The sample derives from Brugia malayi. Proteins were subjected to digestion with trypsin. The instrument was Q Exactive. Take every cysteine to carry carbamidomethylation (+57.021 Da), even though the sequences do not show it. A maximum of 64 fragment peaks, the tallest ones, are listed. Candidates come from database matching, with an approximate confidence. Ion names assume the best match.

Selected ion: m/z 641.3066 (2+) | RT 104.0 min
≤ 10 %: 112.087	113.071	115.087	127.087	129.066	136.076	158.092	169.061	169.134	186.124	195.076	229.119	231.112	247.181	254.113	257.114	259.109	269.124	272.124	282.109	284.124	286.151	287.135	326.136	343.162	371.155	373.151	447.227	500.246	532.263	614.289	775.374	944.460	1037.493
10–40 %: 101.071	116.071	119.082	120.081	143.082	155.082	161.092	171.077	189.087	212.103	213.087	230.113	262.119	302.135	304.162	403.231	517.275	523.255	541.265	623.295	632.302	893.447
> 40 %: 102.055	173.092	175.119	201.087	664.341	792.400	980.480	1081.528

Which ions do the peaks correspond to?
101.071	imm(Q)
102.055	imm(E)
112.087	imm(R-NH3)
120.081	imm(F)
158.092	y1-NH3
161.092	int. TS-CO
171.077	int. TS-H2O
173.092	a2
175.119	y1
189.087	int. TS
201.087	b2
212.103	int. TQ-H2O
229.119	int. VE
230.113	int. TQ
262.119	int. FN
284.124	b3-H2O
286.151	y2-H2O
287.135	y2-NH3
302.135	b3
304.162	y2
343.162	int. NVE
371.155	b4-H2O
403.231	y3
447.227	y7++
500.246	y4-NH3
517.275	y4
532.263	y9-H2O++
541.265	y9++
632.302	p-H2O++
664.341	y5
775.374	y6-NH3
792.400	y6
893.447	y7
980.480	y8
1081.528	y9

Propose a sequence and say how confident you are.
* AETSTQFNVER (99%)